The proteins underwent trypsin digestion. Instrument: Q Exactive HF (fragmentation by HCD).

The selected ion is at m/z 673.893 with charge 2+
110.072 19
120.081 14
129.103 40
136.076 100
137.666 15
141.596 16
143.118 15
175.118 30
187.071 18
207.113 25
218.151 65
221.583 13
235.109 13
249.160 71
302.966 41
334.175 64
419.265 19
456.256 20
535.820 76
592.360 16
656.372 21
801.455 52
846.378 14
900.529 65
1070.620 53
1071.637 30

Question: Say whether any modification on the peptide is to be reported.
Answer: No reportable modification.

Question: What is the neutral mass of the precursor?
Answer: (m/z − 1.00728) × 2 = 1345.771 Da.

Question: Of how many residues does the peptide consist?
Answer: 12 residues in total.

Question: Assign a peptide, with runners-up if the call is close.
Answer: {"YIGIVKQAGLER": "near certain"}

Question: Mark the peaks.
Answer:
136.076,Imm-Y
535.820,y10^2
249.160,a2
900.529,y8
334.175,b3
1070.620,y10
801.455,y7
175.118,y1
456.256,y4-H2O
592.360,y11^2

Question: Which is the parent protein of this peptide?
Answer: Heterogeneous nuclear ribonucleoprotein F (HNRNPF, P52597), residues 219 to 230.

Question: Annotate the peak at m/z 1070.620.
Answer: m/z 1070.620 is due to y10, that is, the last 10 residues (GIVKQAGLER), charge 1+.

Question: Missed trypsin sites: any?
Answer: Number missed: 1, directly after K6.

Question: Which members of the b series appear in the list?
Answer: b3.